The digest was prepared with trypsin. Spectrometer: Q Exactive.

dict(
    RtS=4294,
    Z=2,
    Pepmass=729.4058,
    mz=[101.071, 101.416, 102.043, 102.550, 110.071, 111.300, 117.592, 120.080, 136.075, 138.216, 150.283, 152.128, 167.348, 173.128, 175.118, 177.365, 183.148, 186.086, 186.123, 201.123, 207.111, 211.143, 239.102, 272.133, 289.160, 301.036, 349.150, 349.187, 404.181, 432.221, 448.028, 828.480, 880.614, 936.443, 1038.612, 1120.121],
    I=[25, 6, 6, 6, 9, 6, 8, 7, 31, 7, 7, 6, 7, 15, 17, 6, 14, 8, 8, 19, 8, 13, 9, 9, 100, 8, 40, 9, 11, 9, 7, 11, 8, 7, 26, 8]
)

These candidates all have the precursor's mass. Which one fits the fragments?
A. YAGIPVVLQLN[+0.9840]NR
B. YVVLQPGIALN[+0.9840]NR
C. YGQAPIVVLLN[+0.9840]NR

Option C.

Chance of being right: 0.98
Matched peaks: 101.071 -> imm. Q, 136.075 -> imm. Y, 175.118 -> y1, 183.148 -> internal-PI-28, 186.086 -> internal-GQ, 211.143 -> internal-PI, 272.133 -> y2-17, 289.160 -> y2, 349.150 -> b3, 404.181 -> y3, 828.480 -> y7, 1038.612 -> y9